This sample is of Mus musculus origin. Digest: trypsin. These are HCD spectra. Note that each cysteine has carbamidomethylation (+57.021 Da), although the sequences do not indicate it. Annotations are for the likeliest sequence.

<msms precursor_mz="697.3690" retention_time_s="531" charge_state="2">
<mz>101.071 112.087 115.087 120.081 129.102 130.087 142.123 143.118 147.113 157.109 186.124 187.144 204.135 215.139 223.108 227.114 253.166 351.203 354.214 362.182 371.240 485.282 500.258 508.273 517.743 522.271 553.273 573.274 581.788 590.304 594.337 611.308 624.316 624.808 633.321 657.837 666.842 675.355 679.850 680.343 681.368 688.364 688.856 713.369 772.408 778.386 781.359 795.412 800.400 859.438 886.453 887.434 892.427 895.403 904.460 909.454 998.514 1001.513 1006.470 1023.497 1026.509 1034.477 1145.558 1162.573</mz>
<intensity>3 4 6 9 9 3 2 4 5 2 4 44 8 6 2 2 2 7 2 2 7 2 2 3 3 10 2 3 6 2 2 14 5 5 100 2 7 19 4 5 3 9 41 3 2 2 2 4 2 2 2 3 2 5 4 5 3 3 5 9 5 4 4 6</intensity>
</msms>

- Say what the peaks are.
  112.087 is R-NH3 immonium; 120.081 is F immonium; 129.102 is y(1)-H2O; 130.087 is y(1)-NH3; 147.113 is y(1); 186.124 is y(2)-H2O; 187.144 is a(2); 204.135 is y(2); 215.139 is b(2); 351.203 is y(3); 354.214 is b(3)-NH3; 371.240 is b(3); 485.282 is b(4); 522.271 is b(9)²⁺; 581.788 is y(10)-NH3²⁺; 590.304 is y(10)²⁺; 594.337 is y(5); 624.316 is b(11)²⁺; 681.368 is y(6); 688.364 is p-H2O²⁺; 688.856 is p-NH3²⁺; 713.369 is b(6); 772.408 is a(7); 778.386 is y(7)-NH3; 795.412 is y(7); 800.400 is b(7); 859.438 is a(8); 887.434 is b(8); 892.427 is y(8)-NH3; 909.454 is y(8); 1006.470 is y(9)-NH3; 1023.497 is y(9); 1026.509 is b(9)-NH3; 1162.573 is y(10)-NH3

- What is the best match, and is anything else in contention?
  TIRNNNSSRFGK
Posterior probability: 0.99

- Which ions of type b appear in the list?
  b2, b3, b4, b6, b7, b8, b9 and b11.

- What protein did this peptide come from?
  Unconventional myosin-Ia (Myo1a, O88329), residues 150 to 161.

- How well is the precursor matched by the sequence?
  Compared with the calculated m/z (697.3684), the error amounts to +0.9 ppm.